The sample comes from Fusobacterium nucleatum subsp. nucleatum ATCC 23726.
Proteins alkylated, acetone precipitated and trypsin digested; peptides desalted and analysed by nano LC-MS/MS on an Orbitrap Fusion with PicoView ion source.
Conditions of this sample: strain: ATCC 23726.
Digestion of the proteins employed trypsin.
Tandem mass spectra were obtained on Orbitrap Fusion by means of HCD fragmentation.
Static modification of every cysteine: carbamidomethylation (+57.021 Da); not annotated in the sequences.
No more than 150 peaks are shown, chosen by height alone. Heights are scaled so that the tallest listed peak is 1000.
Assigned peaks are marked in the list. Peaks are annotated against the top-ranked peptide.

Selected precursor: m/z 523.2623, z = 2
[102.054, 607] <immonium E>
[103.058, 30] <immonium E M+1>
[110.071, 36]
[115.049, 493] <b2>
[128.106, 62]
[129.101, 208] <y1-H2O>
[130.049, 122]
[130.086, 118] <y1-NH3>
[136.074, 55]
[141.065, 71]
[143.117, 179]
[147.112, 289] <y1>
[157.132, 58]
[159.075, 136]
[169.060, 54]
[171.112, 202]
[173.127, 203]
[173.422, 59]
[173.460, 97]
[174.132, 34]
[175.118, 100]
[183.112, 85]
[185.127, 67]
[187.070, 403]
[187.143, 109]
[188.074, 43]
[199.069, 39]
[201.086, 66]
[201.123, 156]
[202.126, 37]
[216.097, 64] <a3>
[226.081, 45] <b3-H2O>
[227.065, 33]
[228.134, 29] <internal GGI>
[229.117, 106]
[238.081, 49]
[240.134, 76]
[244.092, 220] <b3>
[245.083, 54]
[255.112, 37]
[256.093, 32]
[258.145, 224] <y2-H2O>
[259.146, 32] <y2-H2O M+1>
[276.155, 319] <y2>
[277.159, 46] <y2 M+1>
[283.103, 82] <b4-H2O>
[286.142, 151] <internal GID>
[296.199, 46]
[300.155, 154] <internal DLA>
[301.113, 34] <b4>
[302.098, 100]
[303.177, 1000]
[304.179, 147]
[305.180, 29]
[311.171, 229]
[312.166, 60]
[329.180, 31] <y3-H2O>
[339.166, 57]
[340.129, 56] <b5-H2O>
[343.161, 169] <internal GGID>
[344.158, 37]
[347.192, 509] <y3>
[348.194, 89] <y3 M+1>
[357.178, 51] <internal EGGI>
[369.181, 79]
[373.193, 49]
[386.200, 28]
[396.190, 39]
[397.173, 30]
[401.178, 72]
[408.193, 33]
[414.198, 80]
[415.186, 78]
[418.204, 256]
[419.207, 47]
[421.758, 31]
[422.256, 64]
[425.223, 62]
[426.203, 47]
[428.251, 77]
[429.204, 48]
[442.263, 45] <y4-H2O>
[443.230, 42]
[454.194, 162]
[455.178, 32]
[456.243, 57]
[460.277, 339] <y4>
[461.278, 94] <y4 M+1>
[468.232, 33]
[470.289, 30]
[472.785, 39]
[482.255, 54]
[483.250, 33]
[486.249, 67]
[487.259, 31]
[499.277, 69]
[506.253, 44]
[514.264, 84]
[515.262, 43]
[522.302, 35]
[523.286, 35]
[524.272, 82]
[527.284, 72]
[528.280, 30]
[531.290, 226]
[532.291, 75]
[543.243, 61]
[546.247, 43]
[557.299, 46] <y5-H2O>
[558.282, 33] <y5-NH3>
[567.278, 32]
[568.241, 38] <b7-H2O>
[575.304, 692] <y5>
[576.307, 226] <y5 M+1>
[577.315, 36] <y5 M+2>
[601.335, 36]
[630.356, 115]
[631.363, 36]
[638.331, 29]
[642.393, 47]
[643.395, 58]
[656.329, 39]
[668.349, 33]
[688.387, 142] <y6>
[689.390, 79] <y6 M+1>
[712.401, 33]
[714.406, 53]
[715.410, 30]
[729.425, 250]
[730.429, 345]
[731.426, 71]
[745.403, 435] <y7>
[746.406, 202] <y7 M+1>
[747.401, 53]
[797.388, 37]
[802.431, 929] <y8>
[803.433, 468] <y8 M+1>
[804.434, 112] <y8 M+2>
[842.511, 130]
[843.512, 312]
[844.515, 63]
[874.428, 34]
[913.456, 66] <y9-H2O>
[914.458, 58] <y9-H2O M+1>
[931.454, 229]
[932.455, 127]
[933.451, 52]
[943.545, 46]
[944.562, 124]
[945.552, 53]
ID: GGEGGIDLAEK
Assignment confidence: very high, 99%
Mods: none | Formula: C43H72N12O18 | Calculated monoisotopic mass: 1044.5088 Da | Precursor error: +1.2 ppm | Backbone bonds with an ion: 9 of 10 | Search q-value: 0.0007 | From protein: Formate--tetrahydrofolate ligase (fhs, Q8RHF4) | Protein's organism: Fusobacterium nucleatum | Measured neutral mass: 1044.510 Da